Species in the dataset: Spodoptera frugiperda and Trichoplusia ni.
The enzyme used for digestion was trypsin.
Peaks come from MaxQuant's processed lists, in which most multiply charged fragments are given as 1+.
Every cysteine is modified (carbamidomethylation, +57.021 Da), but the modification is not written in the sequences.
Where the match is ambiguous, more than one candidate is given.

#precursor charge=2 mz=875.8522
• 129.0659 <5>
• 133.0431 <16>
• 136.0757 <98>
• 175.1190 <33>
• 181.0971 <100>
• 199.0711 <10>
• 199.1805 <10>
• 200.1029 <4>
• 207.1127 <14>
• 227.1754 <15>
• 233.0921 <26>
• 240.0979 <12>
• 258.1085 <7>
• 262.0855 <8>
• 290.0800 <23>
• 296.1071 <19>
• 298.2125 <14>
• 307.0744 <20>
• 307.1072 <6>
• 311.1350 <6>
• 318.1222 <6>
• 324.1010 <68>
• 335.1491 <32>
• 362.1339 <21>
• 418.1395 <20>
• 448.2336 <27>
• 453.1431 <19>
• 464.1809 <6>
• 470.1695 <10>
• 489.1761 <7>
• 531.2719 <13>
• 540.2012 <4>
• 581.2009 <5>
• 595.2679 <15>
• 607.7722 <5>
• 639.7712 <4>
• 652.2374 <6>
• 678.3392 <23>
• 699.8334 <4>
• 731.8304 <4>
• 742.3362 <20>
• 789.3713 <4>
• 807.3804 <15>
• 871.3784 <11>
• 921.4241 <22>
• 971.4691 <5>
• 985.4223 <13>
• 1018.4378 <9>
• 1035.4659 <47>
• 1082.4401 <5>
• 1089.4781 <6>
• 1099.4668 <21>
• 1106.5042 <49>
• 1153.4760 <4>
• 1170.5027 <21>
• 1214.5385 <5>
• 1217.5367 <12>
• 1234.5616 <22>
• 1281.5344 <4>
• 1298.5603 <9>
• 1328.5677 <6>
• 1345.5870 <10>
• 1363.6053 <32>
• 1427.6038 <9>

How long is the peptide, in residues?
Its length is 13 residues.

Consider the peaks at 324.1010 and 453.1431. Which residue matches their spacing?
Observed 129.0421, residue mass 129.0426, matched to glutamate (E).

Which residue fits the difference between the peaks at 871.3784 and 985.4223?
Measured gap 114.0439 versus residue mass 114.0429: a match to asparagine (N).

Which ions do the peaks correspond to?
y1 +R 175.1190 | y2 +C 335.1491 | y3 +L 448.2336 | y4 +M(+15.99) 595.2679 | y5 +F 742.3362 | y6 +E 871.3784 | y7 +N 985.4223 | y8 +N 1099.4668 | y9 +A 1170.5027 | y10 +Q 1298.5603 | y11 +E 1427.6038 | b2 +YC 324.1010 | b3 +E 453.1431 | b4 +Q 581.2009 | b5 +A 652.2374 | y2-NH3 318.1222 | y4-CH4SO 531.2719 | y5-CH4SO 678.3392 | y6-CH4SO 807.3804 | y7-CH4SO 921.4241 | y8-CH4SO 1035.4659 | y8-NH3 1082.4401 | y9-CH4SO 1106.5042 | y9-NH3 1153.4760 | y10-CH4SO 1234.5616 | y10-NH3 1281.5344 | y11-CH4SO 1363.6053 | a2 296.1071 | internal-QA 200.1029 | internal-EQ-H2O 240.0979 | internal-EQ 258.1085 | internal-CE-CO 262.0855 | internal-CE 290.0800 | internal-CEQ 418.1395 | internal-CEQA 489.1761 | imm. C(cam) 133.0431 | imm. Y 136.0757

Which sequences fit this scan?
YCEQANNEFM(+15.99)LCR - strong

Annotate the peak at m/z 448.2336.
The ion y3 gives the peak at m/z 448.2336; it corresponds to the last 3 residues (LCR), charge 1+.

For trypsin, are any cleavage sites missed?
None present.